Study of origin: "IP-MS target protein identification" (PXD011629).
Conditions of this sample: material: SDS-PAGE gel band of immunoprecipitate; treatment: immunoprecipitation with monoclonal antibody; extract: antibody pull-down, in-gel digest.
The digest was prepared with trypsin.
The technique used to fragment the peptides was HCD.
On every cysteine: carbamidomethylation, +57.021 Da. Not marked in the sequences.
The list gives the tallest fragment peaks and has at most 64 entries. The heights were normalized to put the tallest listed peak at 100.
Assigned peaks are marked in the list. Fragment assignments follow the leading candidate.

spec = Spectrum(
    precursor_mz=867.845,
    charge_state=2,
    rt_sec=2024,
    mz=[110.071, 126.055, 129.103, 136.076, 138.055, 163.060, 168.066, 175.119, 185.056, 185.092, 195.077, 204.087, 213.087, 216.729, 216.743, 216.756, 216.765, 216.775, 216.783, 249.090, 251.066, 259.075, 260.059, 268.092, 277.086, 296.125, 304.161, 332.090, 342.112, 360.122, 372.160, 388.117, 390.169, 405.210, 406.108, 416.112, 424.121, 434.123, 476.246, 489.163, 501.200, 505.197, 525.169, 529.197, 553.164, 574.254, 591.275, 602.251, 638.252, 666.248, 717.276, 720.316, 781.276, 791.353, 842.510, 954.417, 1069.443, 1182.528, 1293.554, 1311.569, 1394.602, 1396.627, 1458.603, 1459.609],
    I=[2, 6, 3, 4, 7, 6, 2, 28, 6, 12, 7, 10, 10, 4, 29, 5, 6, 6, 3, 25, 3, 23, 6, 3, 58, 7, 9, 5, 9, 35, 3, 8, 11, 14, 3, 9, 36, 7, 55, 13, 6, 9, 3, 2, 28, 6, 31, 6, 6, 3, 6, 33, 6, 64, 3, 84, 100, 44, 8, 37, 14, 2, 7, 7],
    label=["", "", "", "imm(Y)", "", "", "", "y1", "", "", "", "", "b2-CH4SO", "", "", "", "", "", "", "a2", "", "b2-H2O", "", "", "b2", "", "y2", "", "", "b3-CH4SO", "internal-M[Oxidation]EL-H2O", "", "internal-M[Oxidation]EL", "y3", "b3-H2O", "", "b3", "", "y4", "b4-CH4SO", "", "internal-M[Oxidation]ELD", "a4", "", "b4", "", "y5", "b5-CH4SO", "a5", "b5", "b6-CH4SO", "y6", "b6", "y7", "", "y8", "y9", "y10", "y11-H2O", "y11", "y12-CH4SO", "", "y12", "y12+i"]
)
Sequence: M[Oxidation]EM[Oxidation]ELDYAEDATER
Confidence: very high
Mods: oxidation on M1 and oxidation on M3
Elemental formula: C69H107N17O31S2
Explained intensity: 81%
Backbone bonds with an ion: 12 of 13
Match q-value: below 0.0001
Species: Homo sapiens
Neutral mass: 1733.675 Da